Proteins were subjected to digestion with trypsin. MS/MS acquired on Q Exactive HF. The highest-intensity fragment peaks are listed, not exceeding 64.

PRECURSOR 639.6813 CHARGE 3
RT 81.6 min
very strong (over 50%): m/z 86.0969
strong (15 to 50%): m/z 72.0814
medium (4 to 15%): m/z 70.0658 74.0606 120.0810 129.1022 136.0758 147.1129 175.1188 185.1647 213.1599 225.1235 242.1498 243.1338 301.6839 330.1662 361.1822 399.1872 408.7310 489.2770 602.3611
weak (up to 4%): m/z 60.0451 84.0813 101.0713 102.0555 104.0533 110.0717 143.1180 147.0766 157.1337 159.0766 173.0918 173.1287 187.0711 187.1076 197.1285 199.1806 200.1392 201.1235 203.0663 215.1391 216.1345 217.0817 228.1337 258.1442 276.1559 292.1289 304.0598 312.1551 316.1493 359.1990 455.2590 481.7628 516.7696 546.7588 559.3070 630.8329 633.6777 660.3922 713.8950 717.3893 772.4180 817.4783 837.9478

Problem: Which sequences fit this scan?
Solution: [+42.0106]-SLSSKLNITDVDLKGER (confidence 0.99)

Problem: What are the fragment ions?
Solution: 86.0969 (imm L/I), 72.0814 (imm V), 225.1235 (b2-H2O), 361.1822 (y3), 301.6839 (y5++), 408.7310 (y7++), 175.1188 (y1), 74.0606 (imm T), 399.1872 (b4-H2O), 489.2770 (y4), 602.3611 (y5), 243.1338 (b2), 330.1662 (b3), 717.3893 (y6), 102.0555 (a1), 633.6777 (prec-H2O+++), 359.1990 (y6++), 215.1391 (a2), 316.1493 (int TDV), 772.4180 (b7), 159.0766 (int GE-CO), 312.1551 (b3-H2O), 60.0451 (imm S), 201.1235 (int LS), 187.0711 (int GE), 84.0813 (imm K-NH3), 173.1287 (int LS-CO), 228.1337 (int LN), 837.9478 (y15++), 516.7696 (y9++), 217.0817 (int TD), 200.1392 (int LN-CO), 216.1345 (int SK)